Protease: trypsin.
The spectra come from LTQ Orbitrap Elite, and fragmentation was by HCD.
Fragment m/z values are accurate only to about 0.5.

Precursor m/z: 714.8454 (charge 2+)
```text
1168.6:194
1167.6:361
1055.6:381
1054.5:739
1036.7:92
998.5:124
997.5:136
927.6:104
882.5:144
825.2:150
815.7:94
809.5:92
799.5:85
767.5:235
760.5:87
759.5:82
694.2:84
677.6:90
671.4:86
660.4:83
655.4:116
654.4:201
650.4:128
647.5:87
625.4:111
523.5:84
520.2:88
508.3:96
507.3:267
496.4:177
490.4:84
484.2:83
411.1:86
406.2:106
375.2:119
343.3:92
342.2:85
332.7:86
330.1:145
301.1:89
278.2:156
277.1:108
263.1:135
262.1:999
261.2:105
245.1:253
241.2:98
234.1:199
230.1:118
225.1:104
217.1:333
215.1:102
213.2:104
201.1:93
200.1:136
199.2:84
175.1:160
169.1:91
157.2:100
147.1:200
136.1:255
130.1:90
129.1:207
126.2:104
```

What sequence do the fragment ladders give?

The neutral mass is 1427.676 Da for the 2+ precursor at m/z 714.8454.

y ladder, starting at 19.018 for water plus a proton, read from the C-terminus:
y1 147.1: +128.1 = K/Q
y2 278.2: +131.1 = M
y3 406.2: +128.0 = K/Q
y4 507.3: +101.1 = T
y5 654.4: +147.1 = F
y6 767.5: +113.1 = L/I
y7 882.5: +115.0 = D
y8 997.5: +115.0 = D
y9 1054.5: +57.0 = G
y10 1167.6: +113.1 = L/I
Spacing between the final y ion and MH+: 261.1 = a gap, perhaps F + N, or M(+15.99) + N

b series read N-terminus first; origin at a proton (1.007):
b2 262.1: +261.1 = a gap, perhaps F + N, or M(+15.99) + N
b3 375.2: +113.1 = L/I

Combined: [261.1 Da]LGDDLFT(K/Q)M(K/Q). These steps give only the mass of each gap. Leu and Ile weigh the same, so both are written L.

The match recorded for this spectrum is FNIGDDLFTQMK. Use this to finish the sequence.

FN weighs 261.111, for the gap of 261.1.
The whole peptide comes to 1427.676 Da, against 1427.676 measured.

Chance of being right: 0.99
Explained peaks: y1-H2O = 129.1; y1 = 147.1; a2 = 234.1; b2-NH3 = 245.1; y2-NH3 = 261.2; b2 = 262.1; y2 = 278.2; b3 = 375.2; y3 = 406.2; y4 = 507.3; y4 isotope = 508.3; y5 = 654.4; y6 = 767.5; y7 = 882.5; y8 = 997.5; y9 = 1054.5; y9 isotope = 1055.6; y10 = 1167.6; y10 isotope = 1168.6